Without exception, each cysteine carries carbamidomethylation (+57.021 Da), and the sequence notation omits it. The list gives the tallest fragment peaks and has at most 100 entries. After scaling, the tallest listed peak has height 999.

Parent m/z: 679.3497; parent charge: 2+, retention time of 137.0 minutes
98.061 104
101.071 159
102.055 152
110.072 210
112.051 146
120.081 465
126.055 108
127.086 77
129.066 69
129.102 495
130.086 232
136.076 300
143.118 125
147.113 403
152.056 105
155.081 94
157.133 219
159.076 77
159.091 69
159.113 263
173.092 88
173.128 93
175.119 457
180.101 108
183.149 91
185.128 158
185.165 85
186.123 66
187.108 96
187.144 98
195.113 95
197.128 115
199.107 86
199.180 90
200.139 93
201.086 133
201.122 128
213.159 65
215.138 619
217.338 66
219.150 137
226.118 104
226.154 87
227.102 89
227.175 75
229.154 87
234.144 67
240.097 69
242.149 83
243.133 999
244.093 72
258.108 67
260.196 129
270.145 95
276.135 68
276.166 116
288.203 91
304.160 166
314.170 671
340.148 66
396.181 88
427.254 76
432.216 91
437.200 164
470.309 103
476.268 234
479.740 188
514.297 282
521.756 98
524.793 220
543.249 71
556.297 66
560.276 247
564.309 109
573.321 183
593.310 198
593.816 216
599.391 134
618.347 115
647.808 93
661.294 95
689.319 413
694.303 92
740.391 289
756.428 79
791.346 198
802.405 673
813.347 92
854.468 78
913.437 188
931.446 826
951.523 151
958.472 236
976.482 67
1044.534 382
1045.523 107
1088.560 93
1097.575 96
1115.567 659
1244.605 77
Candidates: {"LEALELEQQER": "secure"}
Monoisotopic mass: 1356.6885 Da
Mass error: -2.7 ppm
Intensity explained: 39%
Backbone bonds with an ion: 10 of 10
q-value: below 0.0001
Organism: Danio rerio
Ion assignments:
ion	m/z
immonium Q	101.071
immonium E	102.055
y(1)	175.119
a(2)	215.138
b(2)	243.133
y(2)	304.160
b(3)	314.170
b(4)	427.254
y(3)	432.216
y(4)-NH3	543.249
b(5)	556.297
y(4)	560.276
y(5)	689.319
y(6)	802.405
y(7)-H2O	913.437
y(7)	931.446
y(8)	1044.534
y(9)	1115.567
y(10)	1244.605

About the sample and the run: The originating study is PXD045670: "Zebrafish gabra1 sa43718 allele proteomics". The material is from Danio rerio. Experimental condition: material: whole brain homogenate. Digest: trypsin. The instrument was Q Exactive.